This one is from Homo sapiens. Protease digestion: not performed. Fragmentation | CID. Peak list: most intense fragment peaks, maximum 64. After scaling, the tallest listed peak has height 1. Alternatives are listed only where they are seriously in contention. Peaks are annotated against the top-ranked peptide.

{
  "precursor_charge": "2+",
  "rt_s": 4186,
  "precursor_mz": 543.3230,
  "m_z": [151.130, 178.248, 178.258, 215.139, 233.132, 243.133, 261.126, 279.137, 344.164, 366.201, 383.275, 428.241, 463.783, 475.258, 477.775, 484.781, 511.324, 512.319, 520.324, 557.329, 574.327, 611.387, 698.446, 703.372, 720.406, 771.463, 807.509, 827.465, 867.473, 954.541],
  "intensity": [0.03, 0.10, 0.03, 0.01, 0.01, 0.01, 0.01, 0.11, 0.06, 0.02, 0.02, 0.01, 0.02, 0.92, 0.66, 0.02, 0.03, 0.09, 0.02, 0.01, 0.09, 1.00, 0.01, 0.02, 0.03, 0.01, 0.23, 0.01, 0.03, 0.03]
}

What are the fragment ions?
y2 = 279.137 | y4 = 475.258 | y5 = 574.327 | y6 = 703.372 | b3 = 383.275 | b4 = 512.319 | b5 = 611.387 | b7 = 807.509 | b8 = 954.541 | b8++ = 477.775 | y2-CH4SO = 215.139 | y2-H2O = 261.126 | precursor-CH4SO++ = 511.324 | internal-LE = 243.133 | internal-PVM[Oxidation] = 344.164

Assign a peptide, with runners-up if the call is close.
#1 RLLEVPVM[Oxidation]L (near certain, 99%)